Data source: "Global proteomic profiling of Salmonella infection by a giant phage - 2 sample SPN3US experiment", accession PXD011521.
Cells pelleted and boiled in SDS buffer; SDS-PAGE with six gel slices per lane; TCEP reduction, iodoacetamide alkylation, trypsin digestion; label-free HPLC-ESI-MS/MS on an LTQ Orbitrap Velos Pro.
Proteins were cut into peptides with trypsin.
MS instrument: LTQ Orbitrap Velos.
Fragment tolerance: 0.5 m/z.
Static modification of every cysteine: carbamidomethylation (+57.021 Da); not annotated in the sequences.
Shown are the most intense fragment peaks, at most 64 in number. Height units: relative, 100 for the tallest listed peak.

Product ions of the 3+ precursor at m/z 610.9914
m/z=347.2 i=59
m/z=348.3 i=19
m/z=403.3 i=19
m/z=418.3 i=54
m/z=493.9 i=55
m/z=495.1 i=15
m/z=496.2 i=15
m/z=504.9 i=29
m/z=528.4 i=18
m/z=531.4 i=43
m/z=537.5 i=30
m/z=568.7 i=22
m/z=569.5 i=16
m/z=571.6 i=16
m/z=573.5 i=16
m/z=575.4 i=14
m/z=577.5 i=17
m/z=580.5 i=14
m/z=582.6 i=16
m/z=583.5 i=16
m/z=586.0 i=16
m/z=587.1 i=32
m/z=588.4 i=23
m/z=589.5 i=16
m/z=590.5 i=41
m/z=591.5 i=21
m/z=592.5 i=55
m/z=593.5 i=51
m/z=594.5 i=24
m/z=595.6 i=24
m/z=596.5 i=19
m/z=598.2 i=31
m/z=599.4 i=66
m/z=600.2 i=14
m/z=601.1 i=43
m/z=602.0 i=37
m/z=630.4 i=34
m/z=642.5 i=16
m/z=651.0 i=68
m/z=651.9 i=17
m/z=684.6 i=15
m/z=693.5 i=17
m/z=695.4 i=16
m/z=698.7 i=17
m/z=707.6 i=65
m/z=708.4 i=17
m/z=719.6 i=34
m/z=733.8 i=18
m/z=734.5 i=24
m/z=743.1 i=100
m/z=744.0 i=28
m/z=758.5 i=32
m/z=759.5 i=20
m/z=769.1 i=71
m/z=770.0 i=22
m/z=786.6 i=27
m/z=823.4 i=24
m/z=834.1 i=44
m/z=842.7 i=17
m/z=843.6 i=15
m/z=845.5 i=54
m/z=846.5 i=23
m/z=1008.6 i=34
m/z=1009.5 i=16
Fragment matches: 347.2: y3+ +SLK; 418.3: y4+ +A; 531.4: y5+ +L; 630.4: y6+ +V; 758.5: y7+ +Q; 845.5: y8+ +S; 1008.6: y9+ +Y; 504.9: y9++; 695.4: b7+; 823.4: b8+ +Q; 493.9: b9++ +Y; 537.5: b10++ +S; 601.1: b11++ +Q; 651.0: b12++ +V; 707.6: b13++ +L; 743.1: b14++ +A; 786.6: b15++ +S; 403.3: b8-H2O++; 528.4: b10-H2O++; 759.5: y7+ M+1; 846.5: y8+ M+1; 1009.5: y9+ M+1
Interpretation: SHAAQLSQYSQVLASLK
Reliability: confident
Mods: none
Theoretical neutral mass: 1829.9636 Da
Bonds covered: 9 of 16
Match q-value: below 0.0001
Observed mass: 1829.952 Da
Order taken from the database: S1-S7, L16-K17